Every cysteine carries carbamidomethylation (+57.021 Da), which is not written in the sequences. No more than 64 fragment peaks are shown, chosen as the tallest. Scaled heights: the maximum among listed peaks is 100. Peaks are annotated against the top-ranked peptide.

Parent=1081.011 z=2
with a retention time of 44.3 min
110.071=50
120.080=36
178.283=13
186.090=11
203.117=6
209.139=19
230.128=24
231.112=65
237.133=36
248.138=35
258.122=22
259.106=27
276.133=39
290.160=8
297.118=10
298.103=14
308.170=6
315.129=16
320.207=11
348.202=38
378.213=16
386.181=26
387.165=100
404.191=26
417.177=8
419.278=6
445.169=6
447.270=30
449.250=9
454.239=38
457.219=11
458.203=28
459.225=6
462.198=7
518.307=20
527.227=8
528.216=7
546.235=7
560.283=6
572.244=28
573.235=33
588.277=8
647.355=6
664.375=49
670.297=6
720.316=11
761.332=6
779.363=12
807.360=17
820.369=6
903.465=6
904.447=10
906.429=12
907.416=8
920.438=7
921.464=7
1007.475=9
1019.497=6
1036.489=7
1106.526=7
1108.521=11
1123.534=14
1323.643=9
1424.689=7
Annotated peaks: 454.24 y(4) | 664.38 y(6) | 1123.53 y(10) | 1323.64 y(12) | 1424.69 y(13) | 276.13 b(2) | 404.19 b(3) | 647.36 y(6)-NH3 | 903.47 y(8)-H2O | 904.45 y(8)-NH3 | 258.12 b(2)-H2O | 259.11 b(2)-NH3 | 386.18 b(3)-H2O | 387.17 b(3)-NH3 | 457.22 b(4)-H2O | 458.20 b(4)-NH3 | 572.24 b(5)-H2O | 248.14 a(2) | 209.14 internal HV-CO | 237.13 internal HV | 308.17 internal HVA | 315.13 internal QAD | 348.20 internal PLH | 447.27 internal PLHV | 462.20 internal FQAD | 518.31 internal PLHVA | 110.07 immonium H | 120.08 immonium F
Putative IDs: {"QFQADFTSLSDQEPLHVAQ": "confident"}
PTMs: none
Chemical formula: C95H141N25O33
Explained intensity: 64%
Backbone bonds with an ion: 7 of 18
Taxon: Homo sapiens
Measured neutral mass: 2160.007 Da
Order taken from the database: Q1-F2, A4-F6, S8-L9, S10-E13, P14-L15, H16-Q19

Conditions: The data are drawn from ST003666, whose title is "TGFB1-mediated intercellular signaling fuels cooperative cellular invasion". The sample was taken from Homo sapiens. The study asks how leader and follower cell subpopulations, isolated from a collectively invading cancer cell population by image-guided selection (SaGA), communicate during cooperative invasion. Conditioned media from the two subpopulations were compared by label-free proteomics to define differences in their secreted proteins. The sample: material: conditioned medium; strain: follower subpopulation. Enzyme: trypsin. Instrument = Thermo Orbitrap Fusion Lumos Tribrid; fragmentation = HCD.